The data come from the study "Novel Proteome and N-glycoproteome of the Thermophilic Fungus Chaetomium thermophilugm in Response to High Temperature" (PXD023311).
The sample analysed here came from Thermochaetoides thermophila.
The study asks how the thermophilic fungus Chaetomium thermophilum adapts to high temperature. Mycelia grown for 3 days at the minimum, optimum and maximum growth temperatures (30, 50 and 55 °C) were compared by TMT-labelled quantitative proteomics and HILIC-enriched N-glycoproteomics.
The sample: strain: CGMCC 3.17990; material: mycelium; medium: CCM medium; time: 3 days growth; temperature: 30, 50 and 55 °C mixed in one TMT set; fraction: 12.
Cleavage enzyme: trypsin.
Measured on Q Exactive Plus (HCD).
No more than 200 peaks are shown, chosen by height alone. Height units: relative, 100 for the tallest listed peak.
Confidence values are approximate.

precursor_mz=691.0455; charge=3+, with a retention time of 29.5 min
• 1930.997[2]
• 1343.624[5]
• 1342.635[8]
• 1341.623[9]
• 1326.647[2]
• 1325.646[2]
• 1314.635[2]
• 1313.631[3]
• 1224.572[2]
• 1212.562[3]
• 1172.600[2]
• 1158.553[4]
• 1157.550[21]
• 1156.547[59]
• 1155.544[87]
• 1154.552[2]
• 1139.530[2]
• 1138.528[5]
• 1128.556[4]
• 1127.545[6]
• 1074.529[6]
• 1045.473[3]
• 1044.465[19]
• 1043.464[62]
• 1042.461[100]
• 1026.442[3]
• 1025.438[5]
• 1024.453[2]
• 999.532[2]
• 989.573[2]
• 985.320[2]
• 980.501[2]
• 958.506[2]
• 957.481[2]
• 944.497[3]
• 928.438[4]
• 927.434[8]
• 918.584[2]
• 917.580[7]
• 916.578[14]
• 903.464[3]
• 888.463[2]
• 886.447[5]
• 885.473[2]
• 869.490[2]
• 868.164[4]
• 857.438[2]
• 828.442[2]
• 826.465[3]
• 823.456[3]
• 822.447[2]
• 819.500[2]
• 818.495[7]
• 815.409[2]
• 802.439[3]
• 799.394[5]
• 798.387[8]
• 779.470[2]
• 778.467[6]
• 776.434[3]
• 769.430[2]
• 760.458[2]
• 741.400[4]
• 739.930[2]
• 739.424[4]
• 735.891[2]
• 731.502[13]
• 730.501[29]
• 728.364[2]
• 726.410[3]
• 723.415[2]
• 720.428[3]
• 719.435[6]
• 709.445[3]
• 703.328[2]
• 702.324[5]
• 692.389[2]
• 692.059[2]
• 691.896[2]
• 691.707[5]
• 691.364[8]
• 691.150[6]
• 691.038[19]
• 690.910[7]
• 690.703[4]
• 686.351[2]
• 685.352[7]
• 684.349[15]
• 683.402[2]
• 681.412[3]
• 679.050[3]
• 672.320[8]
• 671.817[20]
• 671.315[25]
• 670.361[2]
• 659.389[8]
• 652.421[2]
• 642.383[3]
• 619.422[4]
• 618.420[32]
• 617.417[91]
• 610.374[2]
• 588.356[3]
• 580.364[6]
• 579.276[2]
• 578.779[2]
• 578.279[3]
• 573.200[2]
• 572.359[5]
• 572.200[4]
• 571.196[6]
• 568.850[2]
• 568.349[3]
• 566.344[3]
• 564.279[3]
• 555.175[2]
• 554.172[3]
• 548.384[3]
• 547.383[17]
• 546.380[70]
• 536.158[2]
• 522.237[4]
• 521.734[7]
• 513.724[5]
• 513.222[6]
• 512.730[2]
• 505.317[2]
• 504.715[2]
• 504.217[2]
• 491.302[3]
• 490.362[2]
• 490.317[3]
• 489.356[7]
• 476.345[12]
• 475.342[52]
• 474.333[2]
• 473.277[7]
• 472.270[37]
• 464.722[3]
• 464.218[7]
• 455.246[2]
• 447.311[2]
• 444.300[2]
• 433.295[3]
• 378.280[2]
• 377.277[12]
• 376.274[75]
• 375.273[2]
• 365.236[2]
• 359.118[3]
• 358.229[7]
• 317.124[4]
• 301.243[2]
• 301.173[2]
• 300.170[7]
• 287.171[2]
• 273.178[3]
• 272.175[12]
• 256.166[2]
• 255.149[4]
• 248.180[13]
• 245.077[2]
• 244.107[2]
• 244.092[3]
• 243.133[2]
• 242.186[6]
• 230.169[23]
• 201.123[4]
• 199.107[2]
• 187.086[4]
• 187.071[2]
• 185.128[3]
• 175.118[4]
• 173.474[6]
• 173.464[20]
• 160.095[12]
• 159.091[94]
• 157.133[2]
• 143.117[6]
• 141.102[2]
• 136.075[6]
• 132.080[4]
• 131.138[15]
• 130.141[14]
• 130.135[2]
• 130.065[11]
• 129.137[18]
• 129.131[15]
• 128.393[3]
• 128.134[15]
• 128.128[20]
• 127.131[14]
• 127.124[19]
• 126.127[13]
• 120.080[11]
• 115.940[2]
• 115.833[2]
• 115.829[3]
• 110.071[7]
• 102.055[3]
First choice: (tmt)-QNPDNEDIWLAAVK(tmt)
Match confidence: very strong
Other possibilities: none
Molecular formula: C87[13C]8H149N21[15N]2O28
Bonds covered: 12 of 13
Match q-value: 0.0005
Protein match: Pre-mRNA splicing factor prp1-like protein (CTHT_0051060, G0SDA3)
Observed mass: 2070.115 Da
Fragment annotation: 102.055 is imm. E; 126.127 is reporter ion; 127.124 is reporter ion; 127.131 is reporter ion; 128.128 is reporter ion; 128.134 is reporter ion; 129.131 is reporter ion; 129.137 is reporter ion; 130.135 is reporter ion; 130.141 is reporter ion; 131.138 is reporter ion; 157.133 is int. LA-CO; 159.091 is imm. W; 160.095 is imm. W M+1; 185.128 is int. LA; 230.169 is whole tag; 244.092 is int. NE; 245.077 is int. ED; 256.166 is int. LAA; 272.175 is int. IW-CO; 273.178 is int. IW-CO M+1; 300.170 is int. IW; 301.173 is int. IW M+1; 358.229 is b1+; 359.118 is int. DNE; 376.274 is y1+; 377.277 is y1+ M+1; 378.280 is y1+ M+2; 455.246 is b2-NH3+; 472.270 is b2+; 473.277 is b2+ M+1; 475.342 is y2+; 476.345 is y2+ M+1; 546.380 is y3+; 547.383 is y3+ M+1; 548.384 is y3+ M+2; 571.196 is int. PDNED; 572.200 is int. PDNED M+1; 573.200 is int. PDNED M+2; 617.417 is y4+; 618.420 is y4+ M+1; 619.422 is y4+ M+2; 684.349 is b4+; 685.352 is b4+ M+1; 686.351 is b4+ M+2; 730.501 is y5+; 731.502 is y5+ M+1; 798.387 is b5+; 799.394 is b5+ M+1; 916.578 is y6+; 917.580 is y6+ M+1; 918.584 is y6+ M+2; 927.434 is b6+; 928.438 is b6+ M+1; 1024.453 is b7-H2O+; 1025.438 is b7-NH3+; 1026.442 is b7-NH3+ M+1; 1042.461 is b7+; 1043.464 is b7+ M+1; 1044.465 is b7+ M+2; 1045.473 is b7+ M+3; 1127.545 is a8+; 1128.556 is a8+ M+1; 1138.528 is b8-NH3+; 1139.530 is b8-NH3+ M+1; 1155.544 is b8+; 1156.547 is b8+ M+1; 1157.550 is b8+ M+2; 1158.553 is b8+ M+3; 1313.631 is a9+; 1314.635 is a9+ M+1; 1341.623 is b9+; 1342.635 is b9+ M+1